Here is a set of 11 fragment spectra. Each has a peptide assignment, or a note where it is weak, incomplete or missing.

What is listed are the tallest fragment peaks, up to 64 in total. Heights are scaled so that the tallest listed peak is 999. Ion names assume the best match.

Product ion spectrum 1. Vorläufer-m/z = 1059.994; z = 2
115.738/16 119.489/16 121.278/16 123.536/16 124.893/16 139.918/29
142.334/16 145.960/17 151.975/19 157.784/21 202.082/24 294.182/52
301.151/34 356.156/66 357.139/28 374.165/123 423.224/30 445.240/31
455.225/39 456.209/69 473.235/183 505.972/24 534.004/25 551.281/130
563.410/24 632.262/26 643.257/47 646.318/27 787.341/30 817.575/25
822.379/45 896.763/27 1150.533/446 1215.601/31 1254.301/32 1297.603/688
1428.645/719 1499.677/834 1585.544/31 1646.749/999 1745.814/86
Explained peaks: 294.18: y2, 423.22: y3, 551.28: y4, 1150.53: y9, 1297.60: y10, 1428.65: y11, 1499.68: y12, 1646.75: y13, 1745.81: y14, 374.17: b4, 473.24: b5, 822.38: b8, 356.16: b4-H2O, 357.14: b4-NH3, 455.23: b5-H2O, 456.21: b5-NH3, 445.24: a5, 202.08: int(SN), 301.15: int(SNV)
Leading candidate: ATSNVFAMFDQS[Formyl]QIQEFK (prob. 0.85)
PTMs: formylation on S12
Elemental formula: C94H139N23O31S
Calculated mass: 2117.9728 Da
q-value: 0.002
Measured neutral mass: 2117.973 Da

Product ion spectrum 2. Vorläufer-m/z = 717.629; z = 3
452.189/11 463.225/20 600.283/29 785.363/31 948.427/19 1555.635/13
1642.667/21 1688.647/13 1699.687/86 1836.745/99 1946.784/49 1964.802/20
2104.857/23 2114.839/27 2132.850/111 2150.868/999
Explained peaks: 463.23: y5, 600.28: y6, 785.36: y8, 948.43: y9, 1555.64: y16, 1642.67: y17, 1699.69: y18, 1836.75: y19, 1964.80: y20, 452.19: b4, 1688.65: b17, 1946.78: y20-H2O, 2150.87: precursor
Leading candidate: GEQHGSSSGSSS[Formyl]SYGQHGSGSR (prob. 0.05) / GEQHGSSSGSS[Formyl]SSYGQHGSGSR (prob. 0.05) / GEQHGSSSGSSSS[Formyl]YGQHGSGSR (prob. 0.05) / GEQHGSSSGS[Formyl]SSSYGQHGSGSR (prob. 0.05)
Measured neutral mass: 2149.865 Da

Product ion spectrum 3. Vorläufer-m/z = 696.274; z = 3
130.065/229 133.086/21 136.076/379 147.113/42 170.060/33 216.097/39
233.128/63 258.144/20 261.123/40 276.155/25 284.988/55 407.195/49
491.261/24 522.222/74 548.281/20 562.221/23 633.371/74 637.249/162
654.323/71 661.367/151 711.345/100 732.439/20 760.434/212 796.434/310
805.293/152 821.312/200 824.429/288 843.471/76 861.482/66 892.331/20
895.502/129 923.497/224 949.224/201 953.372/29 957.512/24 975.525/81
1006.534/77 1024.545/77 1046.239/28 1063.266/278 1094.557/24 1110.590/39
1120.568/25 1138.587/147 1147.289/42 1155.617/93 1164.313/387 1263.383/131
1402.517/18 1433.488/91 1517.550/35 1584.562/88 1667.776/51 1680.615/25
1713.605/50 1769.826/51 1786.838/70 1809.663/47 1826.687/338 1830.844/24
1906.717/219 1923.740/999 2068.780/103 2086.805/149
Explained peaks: nothing assigned
Leading candidate: unassigned
Measured neutral mass: 2085.800 Da

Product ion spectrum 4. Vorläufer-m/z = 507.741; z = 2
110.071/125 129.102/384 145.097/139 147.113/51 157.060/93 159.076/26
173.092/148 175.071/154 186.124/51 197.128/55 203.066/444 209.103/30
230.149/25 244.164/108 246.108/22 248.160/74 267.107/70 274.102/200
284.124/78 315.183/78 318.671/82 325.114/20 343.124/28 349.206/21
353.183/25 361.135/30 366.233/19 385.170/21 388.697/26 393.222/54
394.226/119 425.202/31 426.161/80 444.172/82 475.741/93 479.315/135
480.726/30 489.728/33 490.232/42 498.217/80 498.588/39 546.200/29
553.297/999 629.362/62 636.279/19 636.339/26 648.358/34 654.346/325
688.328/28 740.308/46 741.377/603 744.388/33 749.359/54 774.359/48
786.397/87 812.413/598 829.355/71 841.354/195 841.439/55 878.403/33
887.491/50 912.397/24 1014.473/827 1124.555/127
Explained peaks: 147.11: y1, 244.16: y2, 553.30: y5, 654.35: y6, 741.38: y7, 812.41: y8, 203.07: b2, 274.10: b3, 361.14: b4, 129.10: y1-H2O, 636.34: y6-H2O, 318.67: y6-H2O²⁺, 343.12: b4-H2O, 444.17: b5-H2O, 175.07: a2, 246.11: a3, 1014.47: precursor, 159.08: int(AS)
Leading candidate: SDASTPPS[Formyl]PK (prob. 0.85)
PTMs: formylation on S8
Elemental formula: C42H67N11O18
Calculated mass: 1013.4666 Da
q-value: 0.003
Measured neutral mass: 1013.467 Da

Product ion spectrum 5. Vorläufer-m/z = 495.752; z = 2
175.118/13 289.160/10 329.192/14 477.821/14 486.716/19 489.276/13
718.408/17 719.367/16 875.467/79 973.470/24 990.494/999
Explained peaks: 175.12: y1, 289.16: y2, 489.28: y4, 719.37: y6, 875.47: y7, 990.49: precursor
Leading candidate: DRTESLNR (prob. 0.90)
PTMs: none
Elemental formula: C38H67N15O16
Calculated mass: 989.4890 Da
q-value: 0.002
Measured neutral mass: 989.489 Da

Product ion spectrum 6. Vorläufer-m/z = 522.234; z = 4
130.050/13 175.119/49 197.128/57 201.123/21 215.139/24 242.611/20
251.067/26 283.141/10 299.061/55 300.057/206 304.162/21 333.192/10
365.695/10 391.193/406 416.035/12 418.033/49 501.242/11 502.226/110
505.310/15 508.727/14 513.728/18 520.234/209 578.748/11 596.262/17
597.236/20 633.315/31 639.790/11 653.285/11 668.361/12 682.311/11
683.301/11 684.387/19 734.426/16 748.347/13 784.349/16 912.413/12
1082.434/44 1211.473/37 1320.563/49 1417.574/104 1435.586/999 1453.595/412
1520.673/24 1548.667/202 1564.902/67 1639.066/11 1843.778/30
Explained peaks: 175.12: y1, 304.16: y2, 391.19: y3, 520.23: y4, 633.32: y5, 748.35: y6, 578.75: y9²⁺, 1843.78: y15, 1453.60: b12, 502.23: y4-H2O, 1320.56: b11-H2O, 1435.59: b12-H2O, 1548.67: b13-H2O, 215.14: a2, 201.12: int(IS)
Leading candidate: ELETQISELQEDLESER + a calcium ion in place of two protons (+37.947 Da) (site open) (prob. 0.90)
Measured neutral mass: 2084.907 Da

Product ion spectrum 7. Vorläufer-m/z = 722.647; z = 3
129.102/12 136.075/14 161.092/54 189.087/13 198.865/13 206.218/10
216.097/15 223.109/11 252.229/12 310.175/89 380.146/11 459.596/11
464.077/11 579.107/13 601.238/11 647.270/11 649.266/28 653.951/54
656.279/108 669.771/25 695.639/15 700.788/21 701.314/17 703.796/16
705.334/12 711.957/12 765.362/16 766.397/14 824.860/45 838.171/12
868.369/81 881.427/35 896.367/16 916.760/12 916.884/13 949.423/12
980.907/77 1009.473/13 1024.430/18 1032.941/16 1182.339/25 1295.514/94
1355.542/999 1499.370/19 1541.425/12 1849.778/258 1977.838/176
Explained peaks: nothing assigned
Leading candidate: no peptide assigned
Measured neutral mass: 2164.919 Da

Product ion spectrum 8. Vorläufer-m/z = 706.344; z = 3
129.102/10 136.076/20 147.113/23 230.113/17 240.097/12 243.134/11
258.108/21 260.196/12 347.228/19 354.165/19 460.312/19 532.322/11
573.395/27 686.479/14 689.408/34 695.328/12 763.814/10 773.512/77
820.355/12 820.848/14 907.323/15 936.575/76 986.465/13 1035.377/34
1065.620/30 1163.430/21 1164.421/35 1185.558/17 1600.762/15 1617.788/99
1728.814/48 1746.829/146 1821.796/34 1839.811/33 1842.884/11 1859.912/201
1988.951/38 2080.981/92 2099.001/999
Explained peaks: 147.11: y1, 260.20: y2, 347.23: y3, 460.31: y4, 573.40: y5, 686.48: y6, 773.51: y7, 936.58: y8, 1065.62: y9, 1746.83: y14, 1859.91: y15, 1988.95: y16, 258.11: b2, 129.10: y1-H2O, 1728.81: y14-H2O, 1842.88: y15-NH3, 986.47: y16-NH3²⁺, 240.10: b2-H2O, 354.17: b3-NH3, 907.32: b7-NH3, 1035.38: b8-NH3, 1163.43: b9-H2O, 1164.42: b9-NH3, 1839.81: b15-H2O, 230.11: a2, 243.13: int(EI), 136.08: imm. Y
Leading candidate: QEIEC[Carbamidomethyl]QNQEYSLLLSIK and a sodium ion in place of a proton (+21.982 Da), position not fixed by the fragments (prob. 0.90)
Measured neutral mass: 2116.010 Da

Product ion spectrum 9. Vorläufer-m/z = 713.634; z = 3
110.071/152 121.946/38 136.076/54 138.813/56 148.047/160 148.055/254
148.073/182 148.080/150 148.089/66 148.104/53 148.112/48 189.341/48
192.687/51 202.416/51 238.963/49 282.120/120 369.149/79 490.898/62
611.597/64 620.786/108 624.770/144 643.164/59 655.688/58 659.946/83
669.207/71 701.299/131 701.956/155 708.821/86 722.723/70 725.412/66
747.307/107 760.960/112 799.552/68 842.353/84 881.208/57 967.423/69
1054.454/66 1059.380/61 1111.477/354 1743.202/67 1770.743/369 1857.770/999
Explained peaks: 967.42: y10, 1054.45: y11, 1111.48: y12, 624.77: y13²⁺, 842.35: y17²⁺, 1770.74: y18, 1857.77: y19, 282.12: b3, 369.15: b4, 110.07: imm. H, 136.08: imm. Y
Leading candidate: SGHSSSYGQHGSGSGWSSSSGR (prob. 0.90)
PTMs: none
Elemental formula: C85H123N31O35
Calculated mass: 2137.8798 Da
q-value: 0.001
Measured neutral mass: 2137.880 Da

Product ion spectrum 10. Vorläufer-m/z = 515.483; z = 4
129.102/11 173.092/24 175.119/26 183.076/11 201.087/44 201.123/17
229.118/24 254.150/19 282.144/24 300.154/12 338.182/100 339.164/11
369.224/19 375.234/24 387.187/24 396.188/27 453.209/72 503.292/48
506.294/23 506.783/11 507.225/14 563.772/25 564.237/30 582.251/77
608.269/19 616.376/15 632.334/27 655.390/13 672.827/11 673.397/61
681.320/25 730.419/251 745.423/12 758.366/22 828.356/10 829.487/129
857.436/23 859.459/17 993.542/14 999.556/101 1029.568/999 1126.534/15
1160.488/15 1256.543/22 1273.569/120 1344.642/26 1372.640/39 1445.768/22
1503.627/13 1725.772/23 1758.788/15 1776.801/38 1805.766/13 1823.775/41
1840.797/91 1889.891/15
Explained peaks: 175.12: y1, 338.18: y2, 453.21: y3, 582.25: y4, 681.32: y5, 828.36: y6, 857.44: b7, 564.24: y4-H2O
Leading candidate: [Carbamidomethyl]-LDSELKNMQDM[Oxidation]VEDYR (prob. 0.15) / LDSE[Carbamidomethyl]LKNMQDM[Oxidation]VEDYR (prob. 0.10) / LDSELK[Carbamidomethyl]NMQDM[Oxidation]VEDYR (prob. 0.10)
Measured neutral mass: 2057.903 Da

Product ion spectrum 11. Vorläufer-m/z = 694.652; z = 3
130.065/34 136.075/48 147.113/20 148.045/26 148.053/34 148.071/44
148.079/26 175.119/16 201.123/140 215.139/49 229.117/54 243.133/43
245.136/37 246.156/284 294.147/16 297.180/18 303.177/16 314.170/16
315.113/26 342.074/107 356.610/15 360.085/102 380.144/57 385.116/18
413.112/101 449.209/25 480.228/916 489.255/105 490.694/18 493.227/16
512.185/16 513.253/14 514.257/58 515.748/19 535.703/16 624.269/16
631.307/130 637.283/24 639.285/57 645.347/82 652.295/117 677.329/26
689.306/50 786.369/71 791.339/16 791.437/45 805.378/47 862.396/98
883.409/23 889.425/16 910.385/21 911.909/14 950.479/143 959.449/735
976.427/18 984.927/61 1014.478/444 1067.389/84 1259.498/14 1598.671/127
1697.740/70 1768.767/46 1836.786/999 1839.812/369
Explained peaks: nothing assigned
Leading candidate: none found
Measured neutral mass: 2080.934 Da

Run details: Organism: Mus musculus. The protease used was trypsin. MS used: Orbitrap Fusion Lumos. Peaks come from MaxQuant's processed lists, in which most multiply charged fragments are given as 1+.